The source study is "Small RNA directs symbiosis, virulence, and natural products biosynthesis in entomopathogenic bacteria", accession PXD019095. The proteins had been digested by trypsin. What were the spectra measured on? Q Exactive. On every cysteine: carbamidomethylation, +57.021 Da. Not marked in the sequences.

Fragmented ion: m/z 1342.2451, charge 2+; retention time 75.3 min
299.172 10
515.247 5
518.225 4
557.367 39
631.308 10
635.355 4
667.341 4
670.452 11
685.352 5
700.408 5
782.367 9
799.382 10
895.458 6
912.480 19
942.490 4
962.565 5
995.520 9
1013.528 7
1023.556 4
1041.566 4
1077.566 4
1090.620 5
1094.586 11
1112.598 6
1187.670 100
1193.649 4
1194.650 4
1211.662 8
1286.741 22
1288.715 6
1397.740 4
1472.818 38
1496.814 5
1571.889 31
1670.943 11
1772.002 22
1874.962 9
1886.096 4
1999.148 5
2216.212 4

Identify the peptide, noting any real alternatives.
IGQVASENITVVWVPGAYELPLTVK
Conf.: 99%

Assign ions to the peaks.
299.172: b3+; 518.225: internal-PGAYE; 557.367: y5+; 631.308: internal-PGAYEL; 635.355: y12-NH3++; 667.341: b7-H2O+; 670.452: y6+; 685.352: b7+; 782.367: b8-NH3+; 895.458: b9-NH3+; 912.480: b9+; 962.565: y8+; 995.520: b10-H2O+; 1013.528: b10+; 1090.620: y10+; 1094.586: b11-H2O+; 1112.598: b11+; 1187.670: y11+; 1193.649: b12-H2O+; 1194.650: b12-NH3+; 1211.662: b12+; 1286.741: y12+; 1397.740: b13+; 1472.818: y13+; 1496.814: b14+; 1571.889: y14+; 1670.943: y15+; 1772.002: y16+; 1999.148: y18+

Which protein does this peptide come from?
6,7-dimethyl-8-ribityllumazine synthase (ribH, Q7N0I9), residues 41 to 65.